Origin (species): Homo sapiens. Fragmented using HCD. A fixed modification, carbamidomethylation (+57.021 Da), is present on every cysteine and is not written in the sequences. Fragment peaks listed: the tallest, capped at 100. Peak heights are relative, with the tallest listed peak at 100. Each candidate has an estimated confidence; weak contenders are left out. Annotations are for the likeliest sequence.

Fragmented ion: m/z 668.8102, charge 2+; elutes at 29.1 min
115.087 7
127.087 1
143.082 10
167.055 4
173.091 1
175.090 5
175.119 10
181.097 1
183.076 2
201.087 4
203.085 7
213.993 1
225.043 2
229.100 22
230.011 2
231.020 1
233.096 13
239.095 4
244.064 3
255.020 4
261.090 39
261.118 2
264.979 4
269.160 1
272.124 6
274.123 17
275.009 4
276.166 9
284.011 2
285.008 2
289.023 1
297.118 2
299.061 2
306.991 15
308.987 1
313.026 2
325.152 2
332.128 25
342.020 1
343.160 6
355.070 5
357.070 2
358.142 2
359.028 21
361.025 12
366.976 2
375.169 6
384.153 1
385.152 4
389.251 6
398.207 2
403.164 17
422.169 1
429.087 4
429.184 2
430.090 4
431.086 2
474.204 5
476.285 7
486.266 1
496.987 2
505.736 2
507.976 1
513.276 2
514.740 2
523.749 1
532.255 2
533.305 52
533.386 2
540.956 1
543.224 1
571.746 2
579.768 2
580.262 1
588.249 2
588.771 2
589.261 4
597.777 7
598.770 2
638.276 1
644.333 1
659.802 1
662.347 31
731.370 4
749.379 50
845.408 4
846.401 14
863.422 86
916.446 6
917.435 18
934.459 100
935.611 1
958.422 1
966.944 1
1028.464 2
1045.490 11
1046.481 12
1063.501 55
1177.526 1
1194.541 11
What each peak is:
| m/z | ion |
|---|---|
| 115.087 | a2 |
| 143.082 | b2 |
| 173.091 | EA-28 internal |
| 175.090 | AM-28 internal |
| 175.119 | y1 |
| 183.076 | EA-18 internal |
| 201.087 | EA internal |
| 203.085 | AM internal |
| 233.096 | ME-28 internal |
| 261.090 | ME internal |
| 274.123 | b3 |
| 276.166 | y2 |
| 332.128 | AME internal |
| 375.169 | a4 |
| 385.152 | b4-18 |
| 389.251 | y3 |
| 403.164 | b4 |
| 474.204 | b5 |
| 476.285 | y4 |
| 532.255 | y10^2+ |
| 533.305 | y5 |
| 588.249 | b6 |
| 588.771 | y11-18^2+ |
| 589.261 | y11-17^2+ |
| 597.777 | y11^2+ |
| 644.333 | y6-18 |
| 659.802 | precursor-18^2+ |
| 662.347 | y6 |
| 731.370 | y7-18 |
| 749.379 | y7 |
| 845.408 | y8-18 |
| 846.401 | y8-17 |
| 863.422 | y8 |
| 916.446 | y9-18 |
| 917.435 | y9-17 |
| 934.459 | y9 |
| 1045.490 | y10-18 |
| 1046.481 | y10-17 |
| 1063.501 | y10 |
| 1177.526 | y11-17 |
| 1194.541 | y11 |
Candidate: AAMEANSEGSLTR - 99%
Chemical formula: C52H89N17O22S
Theoretical neutral mass: 1335.6089 Da
Mass error: -2.3 ppm
Explained intensity: 78%
Bonds covered: 11 of 12
Protein match: Complexin-1 (CPLX1, O14810)
Position in protein: 84-96
Taxon: Homo sapiens
Precursor neutral mass: 1335.606 Da